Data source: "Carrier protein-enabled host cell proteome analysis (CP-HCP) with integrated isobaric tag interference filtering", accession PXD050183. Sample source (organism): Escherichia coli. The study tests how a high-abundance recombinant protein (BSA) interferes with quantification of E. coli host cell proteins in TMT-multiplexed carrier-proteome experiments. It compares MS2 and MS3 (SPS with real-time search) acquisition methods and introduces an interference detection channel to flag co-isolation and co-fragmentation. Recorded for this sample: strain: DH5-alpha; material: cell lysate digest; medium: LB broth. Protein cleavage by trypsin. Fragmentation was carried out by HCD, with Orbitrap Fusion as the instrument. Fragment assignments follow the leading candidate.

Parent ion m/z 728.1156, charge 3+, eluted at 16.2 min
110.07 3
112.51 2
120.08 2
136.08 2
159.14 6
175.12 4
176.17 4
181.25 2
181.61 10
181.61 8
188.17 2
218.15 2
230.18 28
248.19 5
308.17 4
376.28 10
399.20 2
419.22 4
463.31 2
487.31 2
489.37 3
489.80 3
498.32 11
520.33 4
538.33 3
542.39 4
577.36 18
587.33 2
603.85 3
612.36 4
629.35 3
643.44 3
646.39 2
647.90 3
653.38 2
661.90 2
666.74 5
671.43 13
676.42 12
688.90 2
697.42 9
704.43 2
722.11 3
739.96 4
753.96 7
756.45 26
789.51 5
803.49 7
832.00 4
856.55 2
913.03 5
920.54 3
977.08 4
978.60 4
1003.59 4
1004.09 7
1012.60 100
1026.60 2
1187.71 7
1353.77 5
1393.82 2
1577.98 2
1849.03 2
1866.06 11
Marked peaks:
mz,ion
376.28,y1+ +K[TMT6plex]
463.31,y2+ +S
520.33,y3+ +G
577.36,y4+ +G
676.42,y5+ +V
789.51,y6+ +I
1187.71,y10+
756.45,y13++ +PAR
666.74,y15+++ +K[TMT6plex]E
704.43,y16+++ +L
542.39,b3+ +ALK[TMT6plex]
671.43,b4+ +E
498.32,b7++ +PAR
612.36,b9++ +PM
661.90,b10++ +V
1393.82,b11+ +A
697.42,b11++
753.96,b12++ +I
803.49,b13++ +V
832.00,b14++ +G
978.60,b7-NH3+
489.80,b7-NH3++
538.33,b8-NH3++
603.85,b9-NH3++
653.38,b10-NH3++
688.90,b11-NH3++
643.44,a4+
722.11,parent-H2O+++
399.20,internal PMVA
Putative peptide: ALK[TMT6plex]EPARPMVAIVGGSK[TMT6plex] - confident, 99%
Mods: a TMT 6/10/11-plex tag on K3 and a TMT 6/10/11-plex tag on K17; Chemical formula: C92[13C]8H174N24[15N]2O25S; Monoisotopic mass: 2181.3073 Da; Precursor mass error: +8.1 ppm; Intensity explained: 42%; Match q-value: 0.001; Source protein: Phosphoglycerate kinase (pgk, Q8XD03); Residues: 177-193; Measured neutral mass: 2181.325 Da; Order taken from the database: P5-R7, P8-M9